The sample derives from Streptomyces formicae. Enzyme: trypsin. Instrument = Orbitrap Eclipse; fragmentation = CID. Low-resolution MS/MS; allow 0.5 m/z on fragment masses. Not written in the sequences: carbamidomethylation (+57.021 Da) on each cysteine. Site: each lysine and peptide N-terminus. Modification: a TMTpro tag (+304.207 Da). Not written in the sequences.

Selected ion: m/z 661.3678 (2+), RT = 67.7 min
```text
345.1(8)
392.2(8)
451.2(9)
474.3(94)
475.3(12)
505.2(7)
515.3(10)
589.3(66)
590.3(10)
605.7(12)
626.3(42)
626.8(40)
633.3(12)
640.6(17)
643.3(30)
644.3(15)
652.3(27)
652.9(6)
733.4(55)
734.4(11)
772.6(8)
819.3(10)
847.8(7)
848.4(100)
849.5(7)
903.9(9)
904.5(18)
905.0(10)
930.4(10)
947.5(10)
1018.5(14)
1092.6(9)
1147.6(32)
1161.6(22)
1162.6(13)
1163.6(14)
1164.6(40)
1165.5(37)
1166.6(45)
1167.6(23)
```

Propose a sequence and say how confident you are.
SLLDDVAER [0.99]

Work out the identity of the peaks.
392.2 -> b1; 474.3 -> y4; 475.3 -> y4 M+1; 505.2 -> b2; 589.3 -> y5; 652.3 -> parent-H2O^2+; 733.4 -> b4; 734.4 -> b4 M+1; 848.4 -> b5; 849.5 -> b5 M+1; 930.4 -> y8; 947.5 -> b6; 1018.5 -> b7; 1147.6 -> b8

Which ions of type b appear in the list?
b1, b2, b4, b5, b6, b7 and b8.